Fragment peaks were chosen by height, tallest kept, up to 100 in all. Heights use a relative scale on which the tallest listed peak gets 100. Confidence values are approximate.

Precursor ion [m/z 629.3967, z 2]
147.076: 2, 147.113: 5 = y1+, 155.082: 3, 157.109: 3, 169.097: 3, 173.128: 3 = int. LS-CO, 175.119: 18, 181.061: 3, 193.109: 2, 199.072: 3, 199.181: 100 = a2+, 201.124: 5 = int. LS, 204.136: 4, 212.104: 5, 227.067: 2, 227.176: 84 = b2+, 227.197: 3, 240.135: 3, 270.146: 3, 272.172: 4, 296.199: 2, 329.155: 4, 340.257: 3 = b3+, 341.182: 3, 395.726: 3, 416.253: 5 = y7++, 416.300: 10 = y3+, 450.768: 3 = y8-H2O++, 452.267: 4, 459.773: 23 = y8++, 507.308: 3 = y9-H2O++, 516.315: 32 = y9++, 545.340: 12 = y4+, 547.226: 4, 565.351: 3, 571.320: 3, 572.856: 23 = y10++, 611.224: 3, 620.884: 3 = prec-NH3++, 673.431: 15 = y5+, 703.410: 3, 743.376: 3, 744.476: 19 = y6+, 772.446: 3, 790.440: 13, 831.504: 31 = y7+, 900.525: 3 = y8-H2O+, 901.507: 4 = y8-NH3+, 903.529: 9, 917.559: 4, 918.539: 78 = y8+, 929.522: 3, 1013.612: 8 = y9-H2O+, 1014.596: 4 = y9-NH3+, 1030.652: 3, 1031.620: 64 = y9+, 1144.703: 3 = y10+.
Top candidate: ILLSSAKERLK (prob. 99%)
Elemental formula: C56H104N16O16
Calculated monoisotopic mass: 1256.7816 Da
Intensity explained: 81%
From protein: Albumin (ALB, P35747)
Order taken from the database: R9-L10

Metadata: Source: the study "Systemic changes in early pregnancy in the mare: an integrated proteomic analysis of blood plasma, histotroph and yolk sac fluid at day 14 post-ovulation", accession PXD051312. Sample from Equus caballus. The digest was prepared with trypsin. Method used for fragmentation: HCD.